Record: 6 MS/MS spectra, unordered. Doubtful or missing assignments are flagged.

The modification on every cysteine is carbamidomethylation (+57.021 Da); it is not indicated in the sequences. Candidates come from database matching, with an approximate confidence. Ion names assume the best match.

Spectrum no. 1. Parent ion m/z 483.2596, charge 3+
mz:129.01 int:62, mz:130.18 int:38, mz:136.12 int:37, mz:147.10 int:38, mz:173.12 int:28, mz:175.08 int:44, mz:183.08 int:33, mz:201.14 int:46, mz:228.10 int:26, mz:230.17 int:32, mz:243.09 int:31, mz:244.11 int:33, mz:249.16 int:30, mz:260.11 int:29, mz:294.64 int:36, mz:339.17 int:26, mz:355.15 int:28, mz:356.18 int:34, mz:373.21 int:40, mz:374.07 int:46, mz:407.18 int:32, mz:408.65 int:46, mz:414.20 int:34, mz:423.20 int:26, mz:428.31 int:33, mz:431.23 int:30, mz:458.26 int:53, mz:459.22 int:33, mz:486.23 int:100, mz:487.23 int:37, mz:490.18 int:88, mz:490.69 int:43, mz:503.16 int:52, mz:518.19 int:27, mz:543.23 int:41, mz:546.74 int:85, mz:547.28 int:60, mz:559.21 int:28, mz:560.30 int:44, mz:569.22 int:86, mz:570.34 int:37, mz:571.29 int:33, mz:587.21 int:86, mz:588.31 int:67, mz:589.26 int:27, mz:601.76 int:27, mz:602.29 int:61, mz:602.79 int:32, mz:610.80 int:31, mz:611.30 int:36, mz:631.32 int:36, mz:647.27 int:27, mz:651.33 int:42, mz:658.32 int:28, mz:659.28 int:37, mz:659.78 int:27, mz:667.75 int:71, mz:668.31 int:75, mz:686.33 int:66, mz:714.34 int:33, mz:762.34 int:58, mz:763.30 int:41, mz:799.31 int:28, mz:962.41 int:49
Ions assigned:
- 175.08: y1 +R
- 408.65: y6²⁺
- 490.18: y7²⁺ +Y
- 546.74: y8²⁺ +L
- 611.30: y9²⁺ +Q
- 668.31: y10²⁺ +N
- 228.10: b2 +IN
- 356.18: b3 +Q
- 373.21: b6²⁺ +LYI
- 559.21: b9²⁺ +DEQ
- 799.31: y6-NH3
- 601.76: y9-H2O²⁺
- 339.17: b3-NH3
- 136.12: imm(Y)
ID: INQLYIDEQRR
Reliability: 99%
Runners-up: none close
Matched intensity: 23%
Protein: Uncharacterized protein (Tery_2460, Q112A2)
Location: 87-97
Measured neutral mass: 1446.757 Da
Order taken from the database: D7-Q9

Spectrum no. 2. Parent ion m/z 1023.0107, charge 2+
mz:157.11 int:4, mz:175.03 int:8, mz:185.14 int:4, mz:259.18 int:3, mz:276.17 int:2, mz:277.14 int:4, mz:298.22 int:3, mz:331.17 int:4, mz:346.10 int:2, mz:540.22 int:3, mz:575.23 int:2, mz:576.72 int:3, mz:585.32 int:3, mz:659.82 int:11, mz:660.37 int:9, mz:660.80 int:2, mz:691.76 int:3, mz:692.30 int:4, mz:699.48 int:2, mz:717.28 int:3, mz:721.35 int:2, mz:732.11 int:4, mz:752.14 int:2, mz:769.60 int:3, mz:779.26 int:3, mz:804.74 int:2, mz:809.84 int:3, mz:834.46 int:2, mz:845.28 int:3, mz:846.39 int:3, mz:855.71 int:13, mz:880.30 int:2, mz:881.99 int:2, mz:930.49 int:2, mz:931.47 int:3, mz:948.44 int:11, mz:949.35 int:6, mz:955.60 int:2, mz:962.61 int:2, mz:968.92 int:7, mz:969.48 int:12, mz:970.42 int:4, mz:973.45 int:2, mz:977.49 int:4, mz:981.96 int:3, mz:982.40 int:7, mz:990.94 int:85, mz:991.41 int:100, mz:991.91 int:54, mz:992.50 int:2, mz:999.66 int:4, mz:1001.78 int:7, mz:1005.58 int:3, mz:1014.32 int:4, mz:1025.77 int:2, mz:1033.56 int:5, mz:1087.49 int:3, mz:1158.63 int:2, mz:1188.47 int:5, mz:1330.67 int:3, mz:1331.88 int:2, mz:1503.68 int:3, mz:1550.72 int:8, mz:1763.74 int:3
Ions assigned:
- 175.03: y1 +R
- 276.17: y2 +T
- 540.22: y4 +YT
- 185.14: b2 +AL
- 298.22: b3 +L
- 1033.56: b9
- 259.18: y2-NH3
- 1005.58: a9
- 1330.67: a13
ID: ALLYSDITRPGGNM(ox)YTTR
Reliability: 90%
Runners-up: none close
Matched intensity: 7%
Protein: Allophycocyanin, beta subunit (Tery_3649, Q10YG1)
Location: 59-76
Measured neutral mass: 2044.007 Da
Order taken from the database: A1-L2, Y4-R9, P10-M14, Y15-T16

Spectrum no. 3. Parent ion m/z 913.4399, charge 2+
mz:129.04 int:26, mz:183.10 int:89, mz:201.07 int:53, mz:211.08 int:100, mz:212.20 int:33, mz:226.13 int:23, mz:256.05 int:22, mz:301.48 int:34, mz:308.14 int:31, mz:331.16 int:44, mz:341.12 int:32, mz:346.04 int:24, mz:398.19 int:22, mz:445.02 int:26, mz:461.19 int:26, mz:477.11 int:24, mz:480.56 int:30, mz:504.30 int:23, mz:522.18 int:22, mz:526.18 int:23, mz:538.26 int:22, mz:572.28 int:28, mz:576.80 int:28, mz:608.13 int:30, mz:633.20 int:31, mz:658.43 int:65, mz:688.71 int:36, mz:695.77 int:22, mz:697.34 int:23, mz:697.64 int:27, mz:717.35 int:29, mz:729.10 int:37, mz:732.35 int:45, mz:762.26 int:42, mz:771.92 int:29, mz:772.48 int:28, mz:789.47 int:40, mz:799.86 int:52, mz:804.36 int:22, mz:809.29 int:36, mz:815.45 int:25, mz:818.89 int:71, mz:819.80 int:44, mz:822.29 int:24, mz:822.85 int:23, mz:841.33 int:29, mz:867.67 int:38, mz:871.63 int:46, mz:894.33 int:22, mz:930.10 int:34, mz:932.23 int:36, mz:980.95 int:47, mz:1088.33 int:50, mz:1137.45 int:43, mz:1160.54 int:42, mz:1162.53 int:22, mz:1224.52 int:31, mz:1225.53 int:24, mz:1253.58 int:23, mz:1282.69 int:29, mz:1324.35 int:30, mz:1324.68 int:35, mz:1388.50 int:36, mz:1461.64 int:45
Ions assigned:
- 331.16: y3 +ALK
- 572.28: y6 +GLA
- 732.35: y7 +C
- 1137.45: y10 +EEM(ox)
- 1224.52: y11 +S
- 799.86: y14²⁺ +PLY
- 129.04: y1-H2O
- 211.08: b2-H2O
- 308.14: b3-H2O
- 201.07: a2
- 1225.53: y11 M+1
ID: EVPLYSEEM(ox)CGLAALK
Reliability: 90%
Runners-up: none close
Matched intensity: 21%
Protein: arsenite-transporting ATPase (Tery_0013, Q11AD6)
Location: 284-299
Measured neutral mass: 1824.865 Da
Order taken from the database: E1-V2, P3-Y5, E7-M9, G11-A13, A14-K16

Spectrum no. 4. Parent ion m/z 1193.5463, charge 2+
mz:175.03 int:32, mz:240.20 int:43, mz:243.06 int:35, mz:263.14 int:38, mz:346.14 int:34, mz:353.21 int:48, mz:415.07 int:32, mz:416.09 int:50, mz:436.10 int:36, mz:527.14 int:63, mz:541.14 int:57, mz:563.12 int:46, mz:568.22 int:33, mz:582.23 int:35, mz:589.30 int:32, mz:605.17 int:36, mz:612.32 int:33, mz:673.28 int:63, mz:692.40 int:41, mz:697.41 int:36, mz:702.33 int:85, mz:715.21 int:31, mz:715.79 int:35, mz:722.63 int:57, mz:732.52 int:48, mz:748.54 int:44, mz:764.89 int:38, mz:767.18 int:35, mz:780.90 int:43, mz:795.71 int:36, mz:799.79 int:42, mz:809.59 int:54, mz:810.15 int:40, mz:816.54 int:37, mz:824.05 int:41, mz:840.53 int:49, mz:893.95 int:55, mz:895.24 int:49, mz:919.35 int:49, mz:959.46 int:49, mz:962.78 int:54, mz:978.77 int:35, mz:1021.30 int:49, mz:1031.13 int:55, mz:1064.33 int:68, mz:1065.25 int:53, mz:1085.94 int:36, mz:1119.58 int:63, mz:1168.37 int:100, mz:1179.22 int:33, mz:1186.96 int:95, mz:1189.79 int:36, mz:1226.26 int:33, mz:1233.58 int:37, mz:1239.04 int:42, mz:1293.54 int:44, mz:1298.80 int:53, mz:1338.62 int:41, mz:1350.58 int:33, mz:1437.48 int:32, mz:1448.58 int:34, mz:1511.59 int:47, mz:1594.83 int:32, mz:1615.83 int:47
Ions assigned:
- 175.03: y1 +R
- 589.30: y5
- 702.33: y6 +L
- 959.46: y8 +QE
- 1119.58: y9 +C
- 1233.58: y10 +N
- 1511.59: y12 +MM(ox)
ID: VVAATGDGGFMM(ox)NCQELETALR
Reliability: 45%
Runners-up: VVAATGDGGFM(ox)MNCQELETALR (40%)
The site of the modification is ambiguous.
Protein: Acetolactate synthase, large subunit (Tery_1928, Q113Z1)
Location: 426-447
Measured neutral mass: 2385.078 Da

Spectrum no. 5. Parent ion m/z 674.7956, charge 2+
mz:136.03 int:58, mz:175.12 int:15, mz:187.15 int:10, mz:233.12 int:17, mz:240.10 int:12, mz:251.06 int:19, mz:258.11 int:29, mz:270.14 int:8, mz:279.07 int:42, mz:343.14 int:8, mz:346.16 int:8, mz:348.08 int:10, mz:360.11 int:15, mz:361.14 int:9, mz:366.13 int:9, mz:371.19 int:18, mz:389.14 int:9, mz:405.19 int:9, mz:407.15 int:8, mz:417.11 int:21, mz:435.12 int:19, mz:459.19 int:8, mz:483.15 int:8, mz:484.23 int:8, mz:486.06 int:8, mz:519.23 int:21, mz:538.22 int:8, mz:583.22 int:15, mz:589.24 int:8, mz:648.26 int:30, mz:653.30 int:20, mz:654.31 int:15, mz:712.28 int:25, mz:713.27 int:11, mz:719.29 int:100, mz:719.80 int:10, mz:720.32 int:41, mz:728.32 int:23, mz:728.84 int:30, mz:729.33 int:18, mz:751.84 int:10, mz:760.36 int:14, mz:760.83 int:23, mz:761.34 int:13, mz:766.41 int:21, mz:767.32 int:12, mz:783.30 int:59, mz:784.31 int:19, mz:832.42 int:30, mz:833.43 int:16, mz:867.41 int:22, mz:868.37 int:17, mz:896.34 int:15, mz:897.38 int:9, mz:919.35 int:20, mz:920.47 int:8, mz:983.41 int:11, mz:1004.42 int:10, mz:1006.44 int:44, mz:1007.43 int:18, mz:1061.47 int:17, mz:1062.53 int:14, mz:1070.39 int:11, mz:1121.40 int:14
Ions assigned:
- 175.12: y1 +R
- 583.22: y4 +NFM(ox)
- 712.28: y5 +E
- 783.30: y6 +A
- 896.34: y7 +I
- 983.41: y8 +S
- 1070.39: y9 +S
- 279.07: b2 +YD
- 366.13: b3 +S
- 766.41: b7
- 348.08: b3-H2O
- 435.12: b4-H2O
- 251.06: a2
- 713.27: y5 M+1
- 767.32: b7 M+1
- 784.31: y6 M+1
- 897.38: y7 M+1
ID: YDSSIAENFM(ox)R
Reliability: 99%
Runners-up: none close
Matched intensity: 27%
Protein: Mo-dependent nitrogenase-like (Tery_4114, Q10XA2)
Location: 70-80
Measured neutral mass: 1347.577 Da
Order taken from the database: Y1-D2, N8-M10

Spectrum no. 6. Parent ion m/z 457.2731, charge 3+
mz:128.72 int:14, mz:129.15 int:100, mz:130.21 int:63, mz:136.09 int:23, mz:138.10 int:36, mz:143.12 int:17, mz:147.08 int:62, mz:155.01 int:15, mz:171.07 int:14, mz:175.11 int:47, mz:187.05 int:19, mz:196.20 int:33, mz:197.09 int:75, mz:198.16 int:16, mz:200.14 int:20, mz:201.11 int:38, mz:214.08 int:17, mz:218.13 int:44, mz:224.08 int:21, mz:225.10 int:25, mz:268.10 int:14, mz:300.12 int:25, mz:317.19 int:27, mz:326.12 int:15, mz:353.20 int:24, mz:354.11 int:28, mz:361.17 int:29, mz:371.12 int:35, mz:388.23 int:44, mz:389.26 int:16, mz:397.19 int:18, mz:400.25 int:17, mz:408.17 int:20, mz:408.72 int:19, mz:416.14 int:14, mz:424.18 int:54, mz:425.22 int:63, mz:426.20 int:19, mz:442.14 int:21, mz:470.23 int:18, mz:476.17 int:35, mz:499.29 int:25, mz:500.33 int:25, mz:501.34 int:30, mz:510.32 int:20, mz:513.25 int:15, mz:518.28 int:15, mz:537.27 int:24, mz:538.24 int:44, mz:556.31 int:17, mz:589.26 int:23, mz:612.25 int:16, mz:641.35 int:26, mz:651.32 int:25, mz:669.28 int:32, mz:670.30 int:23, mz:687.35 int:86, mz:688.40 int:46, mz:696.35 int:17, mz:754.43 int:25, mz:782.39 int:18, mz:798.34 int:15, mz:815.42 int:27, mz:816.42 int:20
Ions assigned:
- 147.08: y1 +K
- 218.13: y2 +A
- 317.19: y3 +V
- 388.23: y4 +A
- 501.34: y5 +L
- 687.35: y7 +GE
- 815.42: y8 +K
- 408.17: y8²⁺
- 371.12: b3 +QLE
- 442.14: b4 +A
- 129.15: y1-H2O
- 200.14: y2-H2O
- 300.12: y3-NH3
- 224.08: b2-H2O
- 225.10: b2-NH3
- 353.20: b3-H2O
- 354.11: b3-NH3
- 424.18: b4-H2O
- 425.22: b4-NH3
- 537.27: b5-H2O
- 538.24: b5-NH3
- 518.28: b10-H2O²⁺
- 389.26: y4 M+1
- 426.20: b4-NH3 M+1
- 688.40: y7 M+1
ID: QLEALKGELAVAK
Reliability: 99%
Runners-up: none close
Matched intensity: 49%
Protein: Alanine--tRNA ligase (alaS, Q10VG8)
Location: 742-754
Measured neutral mass: 1368.797 Da
Order taken from the database: Q1-E3, G7-E8

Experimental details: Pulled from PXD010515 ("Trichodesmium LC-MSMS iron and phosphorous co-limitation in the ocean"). Sample: Trichodesmium erythraeum IMS101. The sample: strain: IMS101. The peptides result from digestion with trypsin. The instrument used was Orbitrap Fusion. Fragment masses are of low resolution, good to about 0.5 m/z.